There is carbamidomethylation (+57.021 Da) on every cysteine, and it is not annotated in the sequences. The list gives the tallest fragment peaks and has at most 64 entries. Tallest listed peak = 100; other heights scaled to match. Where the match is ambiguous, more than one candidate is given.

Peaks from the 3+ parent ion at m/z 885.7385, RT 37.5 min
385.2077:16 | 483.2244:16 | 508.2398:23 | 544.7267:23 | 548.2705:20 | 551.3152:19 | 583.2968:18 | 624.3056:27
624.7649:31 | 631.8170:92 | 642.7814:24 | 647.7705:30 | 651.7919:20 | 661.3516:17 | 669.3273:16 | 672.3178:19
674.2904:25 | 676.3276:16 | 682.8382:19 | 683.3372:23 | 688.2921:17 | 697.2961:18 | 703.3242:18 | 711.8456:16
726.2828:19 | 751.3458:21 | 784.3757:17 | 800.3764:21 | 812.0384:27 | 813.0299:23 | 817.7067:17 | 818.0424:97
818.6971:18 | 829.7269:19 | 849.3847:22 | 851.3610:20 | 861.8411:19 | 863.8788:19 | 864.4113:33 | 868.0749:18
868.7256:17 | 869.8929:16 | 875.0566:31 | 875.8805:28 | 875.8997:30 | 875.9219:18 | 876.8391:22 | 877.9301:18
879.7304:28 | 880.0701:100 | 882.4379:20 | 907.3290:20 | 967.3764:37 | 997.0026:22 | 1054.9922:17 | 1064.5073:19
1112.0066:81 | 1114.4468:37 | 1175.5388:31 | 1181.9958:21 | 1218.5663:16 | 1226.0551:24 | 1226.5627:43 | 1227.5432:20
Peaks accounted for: 551.3152 y(4), 583.2968 y(9)^2+, 631.8170 y(10)^2+, 1175.5388 y(19)^2+, 1226.0551 y(20)^2+, 817.7067 y(20)^3+, 697.2961 b(12)^2+, 688.2921 b(12)-H2O^2+, 1181.9958 b(20)-H2O^2+, 879.7304 p-H2O^3+, 880.0701 p-NH3^3+, 1226.5627 y(20)^2+ isotope
First choice: GFTQDDAHIFCTPEQLDEEFKK 60%; something unlisted 40%
Precursor neutral mass: 2654.194 Da

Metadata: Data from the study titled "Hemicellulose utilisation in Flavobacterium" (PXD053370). The origin of the sample is Flavobacterium sp. F52. Recorded for this sample: material: whole cells; medium: minimal A medium with glucose. The sample was digested using trypsin. Acquired on Orbitrap Fusion.